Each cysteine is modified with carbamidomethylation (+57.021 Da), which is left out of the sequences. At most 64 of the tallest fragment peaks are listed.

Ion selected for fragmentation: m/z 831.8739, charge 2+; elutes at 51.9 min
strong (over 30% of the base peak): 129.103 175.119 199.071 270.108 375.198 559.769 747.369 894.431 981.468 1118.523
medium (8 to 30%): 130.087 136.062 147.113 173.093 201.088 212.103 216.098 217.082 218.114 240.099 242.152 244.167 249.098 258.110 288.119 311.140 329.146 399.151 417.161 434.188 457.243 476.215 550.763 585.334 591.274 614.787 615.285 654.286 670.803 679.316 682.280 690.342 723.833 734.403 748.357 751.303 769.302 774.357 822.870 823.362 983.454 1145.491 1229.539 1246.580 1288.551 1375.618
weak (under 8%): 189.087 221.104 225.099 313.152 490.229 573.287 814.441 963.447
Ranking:
#1 DTAEQHSFGVTDAER, 0.99
Elemental formula: C68H103N21O28; Monoisotopic mass: 1661.7281 Da; Precursor mass error: +3.1 ppm; Share of listed intensity explained: 75%; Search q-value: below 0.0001; Protein's organism: Caenorhabditis elegans; Order taken from the database: A13-E14
Assigned peaks:
* 173.093 = internal-TA
* 175.119 = y1
* 189.087 = a2
* 199.071 = b2-H2O
* 201.088 = internal-AE
* 217.082 = b2
* 225.099 = internal-HS
* 240.099 = internal-EQ-H2O
* 258.110 = internal-EQ
* 270.108 = b3-H2O
* 288.119 = b3
* 329.146 = internal-AEQ
* 375.198 = y3
* 399.151 = b4-H2O
* 417.161 = b4
* 490.229 = y4
* 550.763 = y10-H2O²⁺
* 559.769 = y10²⁺
* 591.274 = y5
* 614.787 = y11-H2O²⁺
* 615.285 = y11-NH3²⁺
* 654.286 = a6
* 679.316 = y12-H2O²⁺
* 682.280 = b6
* 690.342 = y6
* 723.833 = y13²⁺
* 747.369 = y7
* 751.303 = b7-H2O
* 774.357 = y14²⁺
* 822.870 = parent-H2O²⁺
* 823.362 = parent-NH3²⁺
* 894.431 = y8
* 963.447 = y9-H2O
* 981.468 = y9
* 1118.523 = y10
* 1246.580 = y11
* 1288.551 = b12
* 1375.618 = y12

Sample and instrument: Species in the dataset: Caenorhabditis elegans and Homo sapiens. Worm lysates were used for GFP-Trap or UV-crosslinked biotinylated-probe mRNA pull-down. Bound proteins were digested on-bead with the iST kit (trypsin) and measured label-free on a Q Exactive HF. Protein cleavage by trypsin. Fragmentation by HCD; spectra measured on Q Exactive HF.